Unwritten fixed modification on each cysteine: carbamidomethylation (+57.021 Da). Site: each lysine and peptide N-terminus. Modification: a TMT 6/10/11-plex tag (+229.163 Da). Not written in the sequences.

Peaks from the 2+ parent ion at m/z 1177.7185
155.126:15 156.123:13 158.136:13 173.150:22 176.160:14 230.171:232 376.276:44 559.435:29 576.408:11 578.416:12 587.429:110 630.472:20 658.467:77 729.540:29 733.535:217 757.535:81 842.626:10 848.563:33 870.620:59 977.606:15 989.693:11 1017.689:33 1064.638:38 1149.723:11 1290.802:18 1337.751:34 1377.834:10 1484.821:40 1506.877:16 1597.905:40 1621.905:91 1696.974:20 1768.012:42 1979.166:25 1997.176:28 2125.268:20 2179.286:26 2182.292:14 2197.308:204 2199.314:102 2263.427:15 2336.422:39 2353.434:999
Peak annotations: 376.276 -> y1, 733.535 -> y2, 848.563 -> y3, 977.606 -> y4, 1064.638 -> y5, 1337.751 -> y7, 1484.821 -> y8, 1597.905 -> y9, 1696.974 -> y10, 1768.012 -> y11, 587.429 -> b1, 658.467 -> b2, 757.535 -> b3, 870.620 -> b4, 1017.689 -> b5, 1290.802 -> b7, 1377.834 -> b8, 1506.877 -> b9, 1621.905 -> b10, 1979.166 -> b11, 559.435 -> a1, 630.472 -> a2, 729.540 -> a3, 842.626 -> a4, 989.693 -> a5, 230.171 -> intact tag
ID: KAVLFCLSEDKK, 99%
Mods: only the fixed ones
Bonds covered: 10 of 11
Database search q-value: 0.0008
Source protein: Cofilin-1 (CFL1, P23528)
Position in protein: 34-45
Organism: Homo sapiens
Observed mass: 2353.422 Da
Order taken from the database: C6-L7

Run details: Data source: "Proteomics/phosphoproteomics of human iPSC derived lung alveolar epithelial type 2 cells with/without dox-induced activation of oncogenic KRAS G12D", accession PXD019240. Sampled organism(s): Homo sapiens. Sample conditions: strain: iPSC line with NKX2-1 GFP and SFTPC tdTomato reporters; material: iPSC-derived alveolar epithelial type 2 cells; genotype: doxycycline-inducible KRAS G12D in AAVS1; extract: whole proteome; tmt mix: doxycycline vs vehicle. Protease for the digest: trypsin. The experiment used Q Exactive HF-X as its mass spectrometer. The peak lists were processed by MaxQuant, which moves fragments of known charge to their 1+ m/z.